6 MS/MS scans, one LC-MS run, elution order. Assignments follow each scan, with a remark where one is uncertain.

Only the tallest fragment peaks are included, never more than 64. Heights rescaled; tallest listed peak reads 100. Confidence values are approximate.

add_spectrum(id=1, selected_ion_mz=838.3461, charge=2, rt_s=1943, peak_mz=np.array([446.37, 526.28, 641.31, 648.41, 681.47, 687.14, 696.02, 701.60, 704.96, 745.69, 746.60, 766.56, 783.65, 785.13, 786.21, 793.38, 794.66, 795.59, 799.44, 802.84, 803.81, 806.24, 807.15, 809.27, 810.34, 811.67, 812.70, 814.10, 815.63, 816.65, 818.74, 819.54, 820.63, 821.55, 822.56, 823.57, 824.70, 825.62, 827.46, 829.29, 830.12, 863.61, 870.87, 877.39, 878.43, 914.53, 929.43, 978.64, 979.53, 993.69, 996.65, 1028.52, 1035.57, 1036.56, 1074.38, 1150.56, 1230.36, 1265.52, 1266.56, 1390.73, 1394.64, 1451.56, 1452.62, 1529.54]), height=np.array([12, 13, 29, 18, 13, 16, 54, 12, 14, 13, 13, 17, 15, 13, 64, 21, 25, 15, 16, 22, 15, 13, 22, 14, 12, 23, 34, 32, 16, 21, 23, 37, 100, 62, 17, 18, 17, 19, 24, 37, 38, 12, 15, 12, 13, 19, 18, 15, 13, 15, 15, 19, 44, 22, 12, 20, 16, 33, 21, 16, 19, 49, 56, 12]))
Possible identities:
* SHWDDGTNDSDLE(cam)K, probability 0.70
Measured neutral mass: 1674.678 Da
Ions assigned: 1452.62 (y12+i) | 1451.56 (y12) | 1035.57 (y9) | 829.29 (precursor-H2O^2) | 1265.52 (y11) | 641.31 (b5) | 1036.56 (y9+i) | 1266.56 (y11+i) | 1150.56 (y10) | 1028.52 (b9) | 648.41 (y5) | 1230.36 (b11) | 799.44 (b7) | 978.64 (y8) | 526.28 (b4) | 446.37 (y3) | 1529.54 (b13) | 877.39 (y7)

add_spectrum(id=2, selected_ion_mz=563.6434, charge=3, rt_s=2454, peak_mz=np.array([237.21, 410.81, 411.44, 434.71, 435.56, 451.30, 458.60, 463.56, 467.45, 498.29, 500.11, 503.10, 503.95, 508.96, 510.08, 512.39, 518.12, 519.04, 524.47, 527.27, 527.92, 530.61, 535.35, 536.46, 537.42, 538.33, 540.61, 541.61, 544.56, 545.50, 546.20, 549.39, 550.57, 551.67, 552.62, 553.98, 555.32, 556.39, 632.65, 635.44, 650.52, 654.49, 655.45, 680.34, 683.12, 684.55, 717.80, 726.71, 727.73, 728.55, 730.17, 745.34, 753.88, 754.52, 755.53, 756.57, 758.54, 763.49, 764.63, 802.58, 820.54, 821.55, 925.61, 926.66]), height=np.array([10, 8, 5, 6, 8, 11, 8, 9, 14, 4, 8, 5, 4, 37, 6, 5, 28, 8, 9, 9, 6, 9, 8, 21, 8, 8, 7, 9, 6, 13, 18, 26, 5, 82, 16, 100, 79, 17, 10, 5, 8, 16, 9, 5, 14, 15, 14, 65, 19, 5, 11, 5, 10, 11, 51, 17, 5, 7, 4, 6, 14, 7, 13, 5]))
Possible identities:
* VHSTPLQGLTVPHSSK picked at isotope +1, probability 0.99
Calculated monoisotopic mass: 1686.9053 Da
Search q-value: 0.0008
Taxon: Mus musculus
Measured neutral mass: 1687.908 Da (M+1 peak)
Residues the ladder does not order: P5-L6, P12-H13, S14-K16
Ions assigned: 555.32 (y5) | 726.71 (y14^2) | 755.53 (y7) | 508.96 (b10-H2O^2 or b15-H2O^3) | 518.12 (b10^2) | 756.57 (y7+i) | 556.39 (y5+i) | 654.49 (y6) | 684.55 (b13^2) | 683.12 (y13^2) | 820.54 (b8) | 467.45 (b9^2) | 925.61 (y9) | 632.65 (y12^2) | 237.21 (b2) | 530.61 (y15^3) | 463.56 (y9^2) | 655.45 (y6+i) | 527.27 (y10^2) | 410.81 (b8^2) | 538.33 (y5-NH3) | 763.49 (b7) | 821.55 (b8+i) | 802.58 (b8-H2O) | 926.66 (y9+i) | 635.44 (b6) | 764.63 (b7+i)

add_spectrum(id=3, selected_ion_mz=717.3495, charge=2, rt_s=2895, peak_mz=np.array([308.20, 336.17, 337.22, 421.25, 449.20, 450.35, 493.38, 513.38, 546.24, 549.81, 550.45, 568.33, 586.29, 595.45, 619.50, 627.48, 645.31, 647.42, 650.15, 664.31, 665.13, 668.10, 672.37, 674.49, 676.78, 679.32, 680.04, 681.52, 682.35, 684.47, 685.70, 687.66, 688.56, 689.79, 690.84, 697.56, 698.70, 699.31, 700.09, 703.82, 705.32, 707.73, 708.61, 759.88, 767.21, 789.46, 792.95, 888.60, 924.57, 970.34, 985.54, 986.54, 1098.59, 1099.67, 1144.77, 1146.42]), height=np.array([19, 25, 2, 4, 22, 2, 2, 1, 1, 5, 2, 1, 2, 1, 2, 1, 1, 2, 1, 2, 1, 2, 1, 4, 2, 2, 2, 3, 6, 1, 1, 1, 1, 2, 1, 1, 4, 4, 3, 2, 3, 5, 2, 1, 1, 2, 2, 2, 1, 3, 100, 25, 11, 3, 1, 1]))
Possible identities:
* (cam)-DYIPVDQEELR, probability 0.40
* D(cam)YIPVDQEELR, probability 0.35
Measured neutral mass: 1432.684 Da
Ions assigned for the leading candidate: 985.54 (y8) | 336.17 (b2) | 986.54 (y8+i) | 449.20 (b3) | 308.20 (a2) | 1098.59 (y9) | 549.81 (y9^2) | 421.25 (a3) | 674.49 (y5) | 1099.67 (y9+i) | 789.46 (y6) | 493.38 (y8^2) | 450.35 (b3+i)

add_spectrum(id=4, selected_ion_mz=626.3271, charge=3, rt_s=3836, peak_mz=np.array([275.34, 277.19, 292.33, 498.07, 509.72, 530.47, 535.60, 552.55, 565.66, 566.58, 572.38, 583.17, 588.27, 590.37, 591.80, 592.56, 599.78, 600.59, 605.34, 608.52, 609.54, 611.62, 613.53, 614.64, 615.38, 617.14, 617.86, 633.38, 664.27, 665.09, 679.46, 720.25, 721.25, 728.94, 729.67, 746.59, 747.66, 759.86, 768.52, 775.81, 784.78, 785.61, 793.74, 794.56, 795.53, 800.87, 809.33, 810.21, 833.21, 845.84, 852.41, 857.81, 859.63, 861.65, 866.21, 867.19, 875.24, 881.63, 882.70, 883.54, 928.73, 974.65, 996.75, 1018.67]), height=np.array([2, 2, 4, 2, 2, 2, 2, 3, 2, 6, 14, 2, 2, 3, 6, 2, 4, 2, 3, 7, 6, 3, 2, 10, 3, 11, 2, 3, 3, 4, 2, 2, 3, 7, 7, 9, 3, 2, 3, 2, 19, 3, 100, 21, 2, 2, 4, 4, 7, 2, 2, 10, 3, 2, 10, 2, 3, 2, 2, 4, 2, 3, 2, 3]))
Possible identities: no reliable match
Measured neutral mass: 1875.959 Da

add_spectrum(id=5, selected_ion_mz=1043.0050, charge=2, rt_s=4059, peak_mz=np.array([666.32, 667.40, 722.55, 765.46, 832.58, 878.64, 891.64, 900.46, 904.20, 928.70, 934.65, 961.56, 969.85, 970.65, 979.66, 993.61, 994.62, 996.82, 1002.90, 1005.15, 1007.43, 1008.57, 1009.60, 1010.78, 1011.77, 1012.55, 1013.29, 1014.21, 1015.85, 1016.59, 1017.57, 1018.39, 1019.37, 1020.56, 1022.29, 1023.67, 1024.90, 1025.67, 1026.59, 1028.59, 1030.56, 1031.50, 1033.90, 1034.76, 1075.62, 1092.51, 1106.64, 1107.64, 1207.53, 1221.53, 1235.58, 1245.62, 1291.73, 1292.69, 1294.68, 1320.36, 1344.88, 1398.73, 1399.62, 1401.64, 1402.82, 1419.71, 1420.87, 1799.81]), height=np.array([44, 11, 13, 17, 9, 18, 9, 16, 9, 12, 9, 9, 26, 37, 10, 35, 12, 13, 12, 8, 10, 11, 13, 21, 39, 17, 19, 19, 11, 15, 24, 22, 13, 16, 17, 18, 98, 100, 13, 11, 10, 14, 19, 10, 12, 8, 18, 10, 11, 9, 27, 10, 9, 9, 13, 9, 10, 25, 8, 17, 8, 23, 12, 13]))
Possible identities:
* E(cam)VWNTYELDLVNYQNK, probability 0.40
* (cam)-EVWNTYELDLVNYQNK, probability 0.30
Measured neutral mass: 2083.995 Da
Ions assigned for the leading candidate: 666.32 (y5) | 993.61 (y8) | 1235.58 (y10) | 1398.73 (y11) | 1419.71 (b11) | 1033.90 (precursor-H2O^2) | 1106.64 (y9) | 878.64 (y7) | 765.46 (y6) | 1401.64 (b11-H2O) | 900.46 (y14^2) | 1799.81 (y14) | 994.62 (y8+i) | 1075.62 (b8-NH3) | 1420.87 (b11+i) | 667.40 (y5+i) | 1207.53 (b9) | 1107.64 (y9+i) | 1092.51 (b8) | 1402.82 (b11-H2O+i) | 1399.62 (y11+i)

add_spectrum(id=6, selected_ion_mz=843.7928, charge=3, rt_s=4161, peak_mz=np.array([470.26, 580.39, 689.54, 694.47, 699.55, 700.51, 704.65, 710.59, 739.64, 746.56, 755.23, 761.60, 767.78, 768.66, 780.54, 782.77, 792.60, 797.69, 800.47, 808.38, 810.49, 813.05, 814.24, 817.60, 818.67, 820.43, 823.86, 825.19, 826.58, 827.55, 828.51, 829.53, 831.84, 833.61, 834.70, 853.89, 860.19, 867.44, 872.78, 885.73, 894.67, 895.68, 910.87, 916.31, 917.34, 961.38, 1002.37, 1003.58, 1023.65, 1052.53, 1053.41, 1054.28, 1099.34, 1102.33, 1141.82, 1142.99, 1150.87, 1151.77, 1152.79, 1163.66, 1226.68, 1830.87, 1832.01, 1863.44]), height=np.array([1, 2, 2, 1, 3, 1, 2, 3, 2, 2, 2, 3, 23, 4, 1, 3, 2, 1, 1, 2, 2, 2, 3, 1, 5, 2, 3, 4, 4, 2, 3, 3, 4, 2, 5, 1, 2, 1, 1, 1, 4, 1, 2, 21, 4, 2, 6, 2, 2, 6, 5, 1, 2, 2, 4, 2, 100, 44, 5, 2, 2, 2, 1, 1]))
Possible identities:
* TKPVTGNLRPEEALQ(deam)ALTIYEGK, probability 0.45
* TKPVTGN(deam)LRPEEALQALTIYEGK, probability 0.45
Taxon: Mus musculus
Measured neutral mass: 2528.357 Da
Ions assigned for the leading candidate: 1150.87 (y21^2) | 767.78 (y21^3) | 916.31 (y16^2) | 1002.37 (y18^2) | 818.67 (b15^2) | 894.67 (y8) | 1141.82 (y21-H2O^2) | 710.59 (y6) | 823.86 (y7) | 1023.65 (y9) | 1102.33 (y20^2) | 910.87 (b17^2) | 860.19 (y15^2) | 895.68 (y8+i)

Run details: Organism(s): Mus musculus. Recorded for this sample: run type: fraction series; material: brain; extract: whole proteome, in-gel tryptic digest; fraction: 1. For digestion, trypsin was used. Acquisition: CID on LTQ Orbitrap. Fragment m/z values are accurate only to about 0.5.